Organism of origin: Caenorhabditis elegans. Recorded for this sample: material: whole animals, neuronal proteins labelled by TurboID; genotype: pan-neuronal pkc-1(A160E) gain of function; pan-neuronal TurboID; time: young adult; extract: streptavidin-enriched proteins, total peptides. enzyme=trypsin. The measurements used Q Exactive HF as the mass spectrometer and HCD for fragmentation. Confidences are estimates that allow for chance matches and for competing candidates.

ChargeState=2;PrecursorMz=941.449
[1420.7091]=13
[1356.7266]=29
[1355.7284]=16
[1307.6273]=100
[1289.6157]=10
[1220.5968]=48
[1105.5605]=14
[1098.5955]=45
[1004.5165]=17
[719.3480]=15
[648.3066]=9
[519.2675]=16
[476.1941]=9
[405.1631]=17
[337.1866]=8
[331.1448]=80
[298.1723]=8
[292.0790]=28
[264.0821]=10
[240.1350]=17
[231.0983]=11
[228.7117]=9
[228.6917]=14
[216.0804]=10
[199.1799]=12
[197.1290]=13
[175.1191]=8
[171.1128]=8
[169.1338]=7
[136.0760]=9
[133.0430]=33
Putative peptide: AVC(cam)MLSN(deam)TTAIAEAWSR 99%
PTMs: carbamidomethylation on C3 and deamidation on N7
Chemical formula: C79H128N22O27S2
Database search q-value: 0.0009
Observed mass: 1880.883 Da
Order not fixed by the main ion series: A1-V2, T9-I11, A14-S16
Identified fragments:
[1420.7091]=13 = y13
[1356.7266]=29 = ?
[1355.7284]=16 = ?
[1307.6273]=100 = y12
[1289.6157]=10 = y12-H2O
[1220.5968]=48 = y11
[1105.5605]=14 = y10
[1098.5955]=45 = ?
[1004.5165]=17 = y9
[719.3480]=15 = y6
[648.3066]=9 = y5
[519.2675]=16 = y4
[476.1941]=9 = ?
[405.1631]=17 = internal C(cam)ML
[337.1866]=8 = ?
[331.1448]=80 = b3
[298.1723]=8 = ?
[292.0790]=28 = internal C(cam)M
[264.0821]=10 = internal C(cam)M-CO
[240.1350]=17 = ?
[231.0983]=11 = ?
[228.7117]=9 = ?
[228.6917]=14 = ?
[216.0804]=10 = ?
[199.1799]=12 = ?
[197.1290]=13 = ?
[175.1191]=8 = y1
[171.1128]=8 = b2
[169.1338]=7 = ?
[136.0760]=9 = ?
[133.0430]=33 = imm(C(cam))